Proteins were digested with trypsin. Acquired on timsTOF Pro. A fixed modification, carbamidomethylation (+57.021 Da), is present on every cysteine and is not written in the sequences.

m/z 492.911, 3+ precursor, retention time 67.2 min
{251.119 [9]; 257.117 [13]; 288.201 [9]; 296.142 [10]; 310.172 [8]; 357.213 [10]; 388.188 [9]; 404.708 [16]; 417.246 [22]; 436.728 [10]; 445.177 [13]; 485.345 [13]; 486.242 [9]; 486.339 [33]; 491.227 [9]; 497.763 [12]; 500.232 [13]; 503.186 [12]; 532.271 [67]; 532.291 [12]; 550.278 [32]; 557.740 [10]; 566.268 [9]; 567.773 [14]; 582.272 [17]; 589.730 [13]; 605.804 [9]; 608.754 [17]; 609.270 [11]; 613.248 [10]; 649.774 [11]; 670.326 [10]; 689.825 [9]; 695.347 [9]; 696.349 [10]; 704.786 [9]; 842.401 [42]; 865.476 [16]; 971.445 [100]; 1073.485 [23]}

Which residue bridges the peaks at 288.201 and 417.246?
For a gap of 129.045, the match is glutamate (E), with residue mass 129.043.

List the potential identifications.
VMFKEFYDELR, very strong

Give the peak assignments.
[(971.445, "y7+"), (532.271, "y4+"), (842.401, "y6+"), (550.278, "y8++"), (417.246, "y3+"), (288.201, "y2+")]

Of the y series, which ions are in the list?
y2, y3, y4, y6, y7 and y8.